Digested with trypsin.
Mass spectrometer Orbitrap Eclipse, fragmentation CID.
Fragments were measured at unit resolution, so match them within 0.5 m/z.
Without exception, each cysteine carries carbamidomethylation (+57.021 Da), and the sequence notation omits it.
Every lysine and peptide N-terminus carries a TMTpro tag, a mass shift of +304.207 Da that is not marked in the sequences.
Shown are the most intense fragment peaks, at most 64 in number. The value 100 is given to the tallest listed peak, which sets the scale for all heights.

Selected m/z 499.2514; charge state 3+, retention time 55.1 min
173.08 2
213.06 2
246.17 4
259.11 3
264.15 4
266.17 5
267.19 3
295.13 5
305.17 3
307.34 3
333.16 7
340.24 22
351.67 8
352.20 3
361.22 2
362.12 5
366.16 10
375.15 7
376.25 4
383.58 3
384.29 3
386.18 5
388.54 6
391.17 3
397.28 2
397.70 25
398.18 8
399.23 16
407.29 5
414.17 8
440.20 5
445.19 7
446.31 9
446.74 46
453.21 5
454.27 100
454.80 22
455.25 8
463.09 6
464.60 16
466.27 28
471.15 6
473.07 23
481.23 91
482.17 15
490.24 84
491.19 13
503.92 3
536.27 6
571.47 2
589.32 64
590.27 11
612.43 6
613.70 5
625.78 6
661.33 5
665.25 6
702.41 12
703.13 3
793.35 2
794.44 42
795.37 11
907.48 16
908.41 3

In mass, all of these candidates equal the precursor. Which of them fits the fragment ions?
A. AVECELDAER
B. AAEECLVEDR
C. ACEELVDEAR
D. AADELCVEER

Which one? C, ACEELVDEAR. Count the b and y ions that match: 4 for A, 1 for B, 13 for C and 2 for D.

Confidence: 0.99
Identified fragments: 246.17 y2+, 295.13 y5++, 351.67 y6++, 375.15 y3+, 397.70 b4++, 454.27 b5++, 481.23 y8++, 490.24 y4+, 491.19 y4+ M+1, 503.92 b6++, 536.27 b2+, 589.32 y5+, 590.27 y5+ M+1, 625.78 b8++, 661.33 b9++, 665.25 b3+, 702.41 y6+, 794.44 b4+, 795.37 b4+ M+1, 907.48 b5+, 908.41 b5+ M+1